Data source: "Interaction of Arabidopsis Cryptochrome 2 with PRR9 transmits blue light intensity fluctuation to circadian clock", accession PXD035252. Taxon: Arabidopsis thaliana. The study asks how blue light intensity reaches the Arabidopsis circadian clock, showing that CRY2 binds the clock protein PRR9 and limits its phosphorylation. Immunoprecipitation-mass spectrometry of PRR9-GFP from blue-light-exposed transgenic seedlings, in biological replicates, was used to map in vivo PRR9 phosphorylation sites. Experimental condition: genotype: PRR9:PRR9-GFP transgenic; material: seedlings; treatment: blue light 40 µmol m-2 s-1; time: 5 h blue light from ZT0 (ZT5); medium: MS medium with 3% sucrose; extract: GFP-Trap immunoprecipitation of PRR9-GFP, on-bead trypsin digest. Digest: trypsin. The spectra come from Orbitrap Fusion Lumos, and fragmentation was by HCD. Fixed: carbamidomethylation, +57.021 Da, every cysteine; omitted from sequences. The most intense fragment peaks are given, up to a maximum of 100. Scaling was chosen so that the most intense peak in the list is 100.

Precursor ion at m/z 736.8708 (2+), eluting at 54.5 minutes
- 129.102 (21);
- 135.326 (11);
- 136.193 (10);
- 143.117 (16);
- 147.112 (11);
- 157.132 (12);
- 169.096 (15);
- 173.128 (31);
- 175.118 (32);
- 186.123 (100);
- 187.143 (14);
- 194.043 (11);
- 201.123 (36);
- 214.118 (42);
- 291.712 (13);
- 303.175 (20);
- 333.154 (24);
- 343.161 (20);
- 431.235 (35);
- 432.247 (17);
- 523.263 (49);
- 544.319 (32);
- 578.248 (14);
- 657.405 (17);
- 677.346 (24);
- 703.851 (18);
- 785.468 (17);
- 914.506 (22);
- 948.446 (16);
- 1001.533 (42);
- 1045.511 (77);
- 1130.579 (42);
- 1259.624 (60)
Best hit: NVEESEQLLQQR
Conf.: 99%
Elemental formula: C60H101N19O24
Monoisotopic mass: 1471.7267 Da
Error: +0.2 ppm
Intensity explained: 52%
Precursor neutral mass: 1471.727 Da
Stretches of unproven order: N1-V2
Fragment ions: 175.118 y1, 186.123 a2, 214.118 b2, 303.175 y2, 343.161 b3, 431.235 y3, 544.319 y4, 657.405 y5, 785.468 y6, 914.506 y7, 1001.533 y8, 1130.579 y9, 1259.624 y10